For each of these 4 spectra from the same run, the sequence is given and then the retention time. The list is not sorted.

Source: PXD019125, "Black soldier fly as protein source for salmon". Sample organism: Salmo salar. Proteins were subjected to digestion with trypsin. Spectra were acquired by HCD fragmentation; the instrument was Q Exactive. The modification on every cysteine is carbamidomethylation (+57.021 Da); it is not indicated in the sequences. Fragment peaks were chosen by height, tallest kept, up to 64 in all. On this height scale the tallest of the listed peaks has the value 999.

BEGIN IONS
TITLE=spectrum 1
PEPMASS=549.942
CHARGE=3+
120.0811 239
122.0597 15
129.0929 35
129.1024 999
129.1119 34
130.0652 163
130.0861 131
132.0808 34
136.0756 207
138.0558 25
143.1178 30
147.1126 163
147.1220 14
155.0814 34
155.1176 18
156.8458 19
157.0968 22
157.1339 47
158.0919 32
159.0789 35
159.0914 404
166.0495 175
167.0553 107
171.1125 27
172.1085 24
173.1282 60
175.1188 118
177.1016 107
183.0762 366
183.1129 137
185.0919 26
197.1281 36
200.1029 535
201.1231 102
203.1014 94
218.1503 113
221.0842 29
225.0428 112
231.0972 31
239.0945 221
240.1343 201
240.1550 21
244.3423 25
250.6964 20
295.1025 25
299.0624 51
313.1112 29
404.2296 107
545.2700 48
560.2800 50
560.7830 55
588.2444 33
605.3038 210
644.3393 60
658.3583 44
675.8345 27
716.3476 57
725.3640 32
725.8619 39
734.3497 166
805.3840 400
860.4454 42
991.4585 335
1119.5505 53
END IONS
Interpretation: AQVTEKWAESNWAK, 99%
Ion assignments: 129.1024 = y1-H2O, 200.1029 = b2, 159.0914 = imm(W), 805.3840 = y7, 183.0762 = b2-NH3, 991.4585 = y8, 605.3038 = y5, 734.3497 = y6, 147.1126 = y1, 130.0861 = y1-NH3, 218.1503 = y2, 404.2296 = y3, 201.1231 = y2-NH3, 203.1014 = int(TE-CO), 560.7830 = y9^2 iso1, 1119.5505 = y9, 560.2800 = y9^2, 545.2700 = int(TEKW), 231.0972 = int(TE), 172.1085 = a2
Eluted at 27.4 min

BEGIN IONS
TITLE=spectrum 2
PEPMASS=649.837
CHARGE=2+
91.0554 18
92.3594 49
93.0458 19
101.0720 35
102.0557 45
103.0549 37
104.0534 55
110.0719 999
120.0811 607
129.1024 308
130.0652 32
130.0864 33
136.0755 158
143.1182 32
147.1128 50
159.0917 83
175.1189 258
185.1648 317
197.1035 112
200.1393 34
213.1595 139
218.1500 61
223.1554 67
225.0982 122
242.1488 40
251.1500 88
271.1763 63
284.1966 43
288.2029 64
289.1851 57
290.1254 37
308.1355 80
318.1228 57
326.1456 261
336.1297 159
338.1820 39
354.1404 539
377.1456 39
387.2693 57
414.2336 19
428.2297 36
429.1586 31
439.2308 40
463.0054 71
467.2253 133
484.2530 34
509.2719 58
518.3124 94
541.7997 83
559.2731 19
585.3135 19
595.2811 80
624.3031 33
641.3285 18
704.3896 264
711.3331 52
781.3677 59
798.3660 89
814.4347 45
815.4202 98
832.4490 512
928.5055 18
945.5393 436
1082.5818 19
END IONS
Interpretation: (ac)-SSHLQWMVIR, 99%
Ion assignments: 110.0719 = imm(H), 354.1404 = b3, 832.4490 = y6, 945.5393 = y7, 704.3896 = y5, 326.1456 = a3, 175.1189 = y1, 336.1297 = b3-H2O, 467.2253 = b4, 225.0982 = int(SH), 197.1035 = int(SH-CO), 815.4202 = y6-NH3, 518.3124 = y4, 251.1500 = int(HL), 159.0917 = imm(W), 541.7997 = y8^2, 595.2811 = b5, 223.1554 = int(HL-CO), 288.2029 = y2, 271.1763 = y2-NH3, 781.3677 = b6, 387.2693 = y3, 104.0534 = imm(M), 102.0557 = a1, 439.2308 = a4, 242.1488 = int(LQ), 338.1820 = int(SHL), 428.2297 = int(LQW), 101.0720 = imm(Q), 1082.5818 = y8, 559.2731 = int(LQWM), 585.3135 = y9^2, 928.5055 = y7-NH3, 641.3285 = precursor-NH3^2
Further peaks fit a co-eluting peptide: LVAVKDFNLFSSDGYAAK [z=3] - 147.1128 = y1, 213.1595 = b2, 218.1500 = y2, 284.1966 = b3, 289.1851 = y3, 509.2719 = y5, 711.3331 = y7, 798.3660 = y8
Eluted at 44.1 min

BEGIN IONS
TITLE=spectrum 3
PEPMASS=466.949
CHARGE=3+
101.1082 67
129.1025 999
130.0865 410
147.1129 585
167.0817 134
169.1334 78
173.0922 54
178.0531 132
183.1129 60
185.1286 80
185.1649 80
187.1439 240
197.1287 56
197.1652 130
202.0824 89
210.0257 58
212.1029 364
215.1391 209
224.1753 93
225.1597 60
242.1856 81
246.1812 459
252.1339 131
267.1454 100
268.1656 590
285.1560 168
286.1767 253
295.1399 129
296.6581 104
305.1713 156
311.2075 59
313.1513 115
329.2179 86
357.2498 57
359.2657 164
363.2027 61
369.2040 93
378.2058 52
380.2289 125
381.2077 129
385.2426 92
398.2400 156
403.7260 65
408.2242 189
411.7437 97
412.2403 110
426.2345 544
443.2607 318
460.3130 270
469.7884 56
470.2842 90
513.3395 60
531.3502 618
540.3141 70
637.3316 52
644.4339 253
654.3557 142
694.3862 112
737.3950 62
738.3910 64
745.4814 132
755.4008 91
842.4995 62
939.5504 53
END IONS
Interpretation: KLSNPNTLATLVK, 99%
Ion assignments: 129.1025 = y1-H2O, 531.3502 = y5, 268.1656 = int(TLA-H2O), 147.1129 = y1, 426.2345 = b4-NH3, 246.1812 = y2, 130.0865 = y1-NH3, 212.1029 = int(NP), 443.2607 = b4, 460.3130 = y4, 286.1767 = int(TLA), 644.4339 = y6, 187.1439 = int(TL-CO), 215.1391 = int(TL), 359.2657 = y3, 654.3557 = b6, 745.4814 = y7, 295.1399 = int(PNT-H2O), 313.1513 = int(PNT), 369.2040 = b7-H2O^2, 224.1753 = b2-H2O, 385.2426 = int(ATLV), 755.4008 = b7, 470.2842 = y9-NH3^2, 202.0824 = int(SN), 329.2179 = b3, 242.1856 = b2, 185.1286 = int(LA), 540.3141 = b5, 101.1082 = a1, 737.3950 = b7-H2O, 842.4995 = y8-NH3, 225.1597 = b2-NH3, 513.3395 = y5-H2O, 311.2075 = b3-H2O, 469.7884 = y9-H2O^2, 197.1287 = int(TL-H2O), 173.0922 = int(AT), 939.5504 = y9-NH3, 637.3316 = b6-NH3, 378.2058 = b7^2
Eluted at 27.8 min

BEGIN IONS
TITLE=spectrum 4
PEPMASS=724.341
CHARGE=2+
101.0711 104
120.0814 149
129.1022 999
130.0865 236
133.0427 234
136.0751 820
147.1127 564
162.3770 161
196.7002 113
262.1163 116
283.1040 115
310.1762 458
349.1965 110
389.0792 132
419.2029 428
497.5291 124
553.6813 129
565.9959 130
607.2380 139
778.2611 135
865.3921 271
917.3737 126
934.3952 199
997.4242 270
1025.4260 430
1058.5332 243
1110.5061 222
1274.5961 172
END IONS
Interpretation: RFDFQGNCIYK, 99%
Ion assignments: 129.1022 = y1-H2O, 136.0751 = imm(Y), 147.1127 = y1, 310.1762 = y2, 1025.4260 = b8, 419.2029 = b3, 865.3921 = b7, 997.4242 = a8, 130.0865 = y1-NH3, 133.0427 = imm(C(cam)), 120.0814 = imm(F), 101.0711 = imm(Q)
Eluted at 29.1 min